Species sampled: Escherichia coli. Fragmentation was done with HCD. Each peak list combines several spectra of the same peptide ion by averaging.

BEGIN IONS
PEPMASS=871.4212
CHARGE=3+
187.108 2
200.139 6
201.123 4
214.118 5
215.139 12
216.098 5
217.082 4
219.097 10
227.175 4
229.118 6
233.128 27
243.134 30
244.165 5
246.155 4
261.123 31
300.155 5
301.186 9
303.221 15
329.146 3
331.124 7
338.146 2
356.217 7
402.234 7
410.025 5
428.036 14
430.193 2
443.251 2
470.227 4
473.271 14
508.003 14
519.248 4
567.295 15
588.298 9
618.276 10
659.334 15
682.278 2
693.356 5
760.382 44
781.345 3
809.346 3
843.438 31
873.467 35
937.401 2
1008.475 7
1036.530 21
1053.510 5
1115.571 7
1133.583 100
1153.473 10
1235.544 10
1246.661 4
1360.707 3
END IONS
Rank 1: IELSS(ph)AQQTDVNLPYITADATGPK, probable; alternatively IELS(ph)SAQQTDVNLPYITADATGPK, outside chance
The peaks do not settle the modification site.
Molecular formula: C110H179N28O43P | Theoretical neutral mass: 2611.2418 Da | Intensity explained: 71% | Cleavages seen: 18 of 23 | Protein: Chaperone protein DnaK (dnaK, P0A6Y8) | Location: 271-294 | Organism: Escherichia coli
Identified fragments for the leading candidate: 244.165: y2 | 301.186: y3 | 402.234: y4 | 473.271: y5 | 588.298: y6 | 659.334: y7 | 760.382: y8 | 873.467: y9 | 1036.530: y10 | 1133.583: y11 | 567.295: y11^2+ | 1246.661: y12 | 1360.707: y13 | 243.134: b2 | 356.217: b3 | 443.251: b4 | 809.346: b7 | 937.401: b8 | 1153.473: b10 | 1115.571: y11-H2O | 215.139: a2 | 781.345: a7 | 201.123: internal LS | 214.118: internal VN | 217.082: internal TD | 233.128: internal PY-CO | 261.123: internal PY | 329.146: internal DVN | 430.193: internal TDVN